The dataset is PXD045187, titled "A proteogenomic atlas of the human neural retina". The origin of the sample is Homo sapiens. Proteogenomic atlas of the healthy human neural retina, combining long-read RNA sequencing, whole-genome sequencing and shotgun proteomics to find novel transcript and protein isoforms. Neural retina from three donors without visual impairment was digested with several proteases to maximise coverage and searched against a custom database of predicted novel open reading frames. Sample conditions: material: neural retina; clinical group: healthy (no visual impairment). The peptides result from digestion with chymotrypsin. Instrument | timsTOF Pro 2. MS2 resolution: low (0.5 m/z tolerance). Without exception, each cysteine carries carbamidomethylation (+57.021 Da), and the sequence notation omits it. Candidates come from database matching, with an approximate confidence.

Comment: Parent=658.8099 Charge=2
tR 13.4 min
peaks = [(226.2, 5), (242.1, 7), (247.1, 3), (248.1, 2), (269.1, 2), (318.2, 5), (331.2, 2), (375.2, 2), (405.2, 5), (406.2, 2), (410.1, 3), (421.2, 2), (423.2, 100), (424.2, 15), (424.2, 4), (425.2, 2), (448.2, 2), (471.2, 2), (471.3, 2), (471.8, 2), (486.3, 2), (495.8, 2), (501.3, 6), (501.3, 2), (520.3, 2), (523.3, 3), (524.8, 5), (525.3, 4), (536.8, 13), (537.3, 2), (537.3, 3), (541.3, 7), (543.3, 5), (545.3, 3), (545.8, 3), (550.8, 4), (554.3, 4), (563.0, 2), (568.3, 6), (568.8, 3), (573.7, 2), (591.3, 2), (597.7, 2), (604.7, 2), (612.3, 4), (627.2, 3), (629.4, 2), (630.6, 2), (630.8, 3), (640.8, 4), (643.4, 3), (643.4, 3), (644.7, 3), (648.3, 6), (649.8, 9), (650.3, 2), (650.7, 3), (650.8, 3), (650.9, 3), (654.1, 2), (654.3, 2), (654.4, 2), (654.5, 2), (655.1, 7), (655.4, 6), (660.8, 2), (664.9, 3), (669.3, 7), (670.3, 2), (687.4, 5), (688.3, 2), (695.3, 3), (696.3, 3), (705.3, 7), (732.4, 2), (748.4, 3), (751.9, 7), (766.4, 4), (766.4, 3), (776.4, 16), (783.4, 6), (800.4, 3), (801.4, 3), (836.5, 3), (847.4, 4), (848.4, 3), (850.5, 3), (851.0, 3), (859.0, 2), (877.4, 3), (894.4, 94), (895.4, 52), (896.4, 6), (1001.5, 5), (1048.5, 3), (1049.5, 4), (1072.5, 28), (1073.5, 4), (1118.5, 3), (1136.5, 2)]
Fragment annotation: 423.2 -> y4, 894.4 -> b9, 895.4 -> b9 iso1, 776.4 -> y8, 424.2 -> y4 iso1, 649.8 -> parent-H2O²⁺, 705.3 -> y7, 669.3 -> b7, 541.3 -> b5, 648.3 -> y6, 687.4 -> y7-H2O, 405.2 -> y4-H2O, 612.3 -> b6, 766.4 -> b8, 877.4 -> b9-NH3, 523.3 -> b5-H2O, 748.4 -> b8-H2O, 1048.5 -> b11, 670.3 -> b7 iso1
Candidate sequences:
1) KAPEDAGPQPGSY | firm, 99%
Elemental formula: C57H85N15O21 | Calculated mass: 1315.6044 Da | Error: +0.6 ppm | Share of listed intensity explained: 54% | Backbone bonds with an ion: 6 of 12 | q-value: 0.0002 | From protein: Heme-binding protein 2 (HEBP2, Q9Y5Z4) | Protein positions: 26-38